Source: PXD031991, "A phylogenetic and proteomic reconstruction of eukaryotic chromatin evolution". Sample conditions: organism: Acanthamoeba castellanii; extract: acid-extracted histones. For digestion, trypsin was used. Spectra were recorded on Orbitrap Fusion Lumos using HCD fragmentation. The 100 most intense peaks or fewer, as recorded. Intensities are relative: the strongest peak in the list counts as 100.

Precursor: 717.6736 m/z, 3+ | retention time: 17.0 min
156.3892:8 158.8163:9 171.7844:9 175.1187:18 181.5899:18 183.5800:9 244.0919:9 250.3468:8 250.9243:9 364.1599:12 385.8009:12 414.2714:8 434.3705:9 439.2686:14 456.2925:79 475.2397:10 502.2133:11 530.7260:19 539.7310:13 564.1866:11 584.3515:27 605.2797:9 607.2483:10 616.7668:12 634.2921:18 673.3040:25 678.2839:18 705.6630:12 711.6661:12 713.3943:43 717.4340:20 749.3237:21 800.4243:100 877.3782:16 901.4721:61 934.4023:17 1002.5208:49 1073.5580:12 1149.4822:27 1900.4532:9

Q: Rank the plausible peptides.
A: DQPHEAAQGSGATTSEQPK(+56.03)R - 90%

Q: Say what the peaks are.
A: 175.1187 y1; 244.0919 b2; 364.1599 int PHE; 439.2686 y3-NH3; 456.2925 y3; 502.2133 b10-H2O(2+); 530.7260 b11-H2O(2+); 539.7310 b11(2+); 584.3515 y4; 607.2483 b5; 616.7668 b13-H2O(2+); 634.2921 int PHEAAQ; 678.2839 b6; 711.6661 parent-H2O(3+); 713.3943 y5; 749.3237 b7; 800.4243 y6; 877.3782 b8; 901.4721 y7; 934.4023 b9; 1002.5208 y8; 1073.5580 y9; 1149.4822 b12

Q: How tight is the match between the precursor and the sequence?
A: The calculated m/z is 717.6736, so the error is +0.1 ppm.

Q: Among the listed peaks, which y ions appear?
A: y1, y3, y4, y5, y6, y7, y8 and y9.

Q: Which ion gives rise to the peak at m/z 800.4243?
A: Identity of m/z 800.4243: y6 - the last 6 residues (SEQPKR), charge 1+.